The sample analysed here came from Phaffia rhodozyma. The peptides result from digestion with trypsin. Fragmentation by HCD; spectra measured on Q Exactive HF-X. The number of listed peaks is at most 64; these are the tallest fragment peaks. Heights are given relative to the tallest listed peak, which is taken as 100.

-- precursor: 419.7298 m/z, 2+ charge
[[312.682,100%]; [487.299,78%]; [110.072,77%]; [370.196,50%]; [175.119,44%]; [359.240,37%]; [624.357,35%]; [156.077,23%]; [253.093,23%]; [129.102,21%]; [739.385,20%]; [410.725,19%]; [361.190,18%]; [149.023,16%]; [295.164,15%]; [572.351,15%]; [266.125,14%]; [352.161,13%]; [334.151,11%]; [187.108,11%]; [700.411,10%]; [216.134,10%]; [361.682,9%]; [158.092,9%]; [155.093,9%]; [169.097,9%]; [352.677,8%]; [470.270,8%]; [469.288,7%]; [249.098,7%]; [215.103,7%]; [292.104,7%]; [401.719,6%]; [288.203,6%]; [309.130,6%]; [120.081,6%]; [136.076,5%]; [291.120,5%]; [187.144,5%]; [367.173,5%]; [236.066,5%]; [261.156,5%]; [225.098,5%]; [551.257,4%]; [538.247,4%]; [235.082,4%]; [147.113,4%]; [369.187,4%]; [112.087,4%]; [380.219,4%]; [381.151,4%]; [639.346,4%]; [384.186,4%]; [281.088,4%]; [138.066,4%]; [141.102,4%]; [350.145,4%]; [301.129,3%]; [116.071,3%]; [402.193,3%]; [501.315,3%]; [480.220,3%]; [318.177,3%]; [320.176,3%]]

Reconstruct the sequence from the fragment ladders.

Neutral precursor mass: 837.445 Da, from m/z 419.7298 at charge 2+.

Starting from water plus a proton (19.018), the y series reads from the C-terminus:
y1 175.119: +156.101 = R
y2 288.203: +113.084 = L/I
y3 359.240: +71.037 = A
y4 487.299: +128.059 = Q
y5 624.357: +137.058 = H
y6 739.385: +115.028 = D
Gap between the last y ion and the whole peptide (MH+): 99.07 = V

In the b series, reading runs from the N-terminus and begins at a proton (1.007):
b2 215.103: +214.096 = possibly D + V (order not shown)
b3 352.161: +137.058 = H
b4 480.220: +128.059 = Q
b5 551.257: +71.037 = A
Remainder from the last b ion to MH+ minus water: 269.18 = possibly L/I + R (order not shown)

The peptide in the match is VDHQAIR, at 837.446 Da by calculation. The ladders do not distinguish L from I.

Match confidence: 0.99
Fragment assignments:
ion	m/z
imm H	110.072
imm R-NH3	112.087
y1-NH3	158.092
y1	175.119
a2	187.108
b2	215.103
DH-CO internal	225.098
DH internal	253.093
HQ internal	266.125
y2	288.203
y5 2+	312.682
b3-H2O	334.151
b3	352.161
y3	359.240
y6-H2O 2+	361.190
y6-NH3 2+	361.682
y6 2+	370.196
DHQ internal	381.151
prec-H2O 2+	410.725
y4-H2O	469.288
y4-NH3	470.270
b4	480.220
y4	487.299
b5	551.257
y5	624.357
y6	739.385